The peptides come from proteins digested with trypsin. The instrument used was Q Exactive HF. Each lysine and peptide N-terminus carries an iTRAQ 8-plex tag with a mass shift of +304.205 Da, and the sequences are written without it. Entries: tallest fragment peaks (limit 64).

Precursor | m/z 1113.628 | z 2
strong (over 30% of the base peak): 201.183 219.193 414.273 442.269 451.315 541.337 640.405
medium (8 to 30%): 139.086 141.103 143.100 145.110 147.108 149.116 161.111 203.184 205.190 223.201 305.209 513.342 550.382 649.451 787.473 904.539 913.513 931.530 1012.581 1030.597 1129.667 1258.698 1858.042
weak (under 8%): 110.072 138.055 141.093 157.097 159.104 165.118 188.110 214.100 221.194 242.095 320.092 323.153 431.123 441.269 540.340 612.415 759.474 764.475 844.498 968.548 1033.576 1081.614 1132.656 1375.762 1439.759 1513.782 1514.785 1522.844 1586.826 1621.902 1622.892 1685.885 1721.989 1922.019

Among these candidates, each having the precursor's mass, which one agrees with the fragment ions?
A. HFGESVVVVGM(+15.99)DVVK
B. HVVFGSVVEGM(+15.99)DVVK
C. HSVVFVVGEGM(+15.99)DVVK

Option B.

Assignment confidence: firm, 99%
Assignments: 110.072: imm(H) | 305.209: intact tag | 320.092: internal GM(+15.99)D | 414.273: a1 | 442.269: b1 | 451.315: y1 | 513.342: a2 | 541.337: b2 | 550.382: y2 | 612.415: a3 | 640.405: b3 | 649.451: y3 | 759.474: a4 | 764.475: y4 | 787.473: b4 | 844.498: b5 | 904.539: y6-CH4SO | 913.513: b6-H2O | 931.530: b6 | 968.548: y6 | 1012.581: b7-H2O | 1030.597: b7 | 1033.576: y7-CH4SO | 1081.614: parent-CH4SO++ | 1129.667: b8 | 1258.698: b9 | 1375.762: y11-CH4SO | 1439.759: y11 | 1513.782: b12-CH4SO | 1514.785: b12-CH4SO isotope | 1586.826: y12 | 1621.902: y13-CH4SO | 1622.892: y13-CH4SO isotope | 1685.885: y13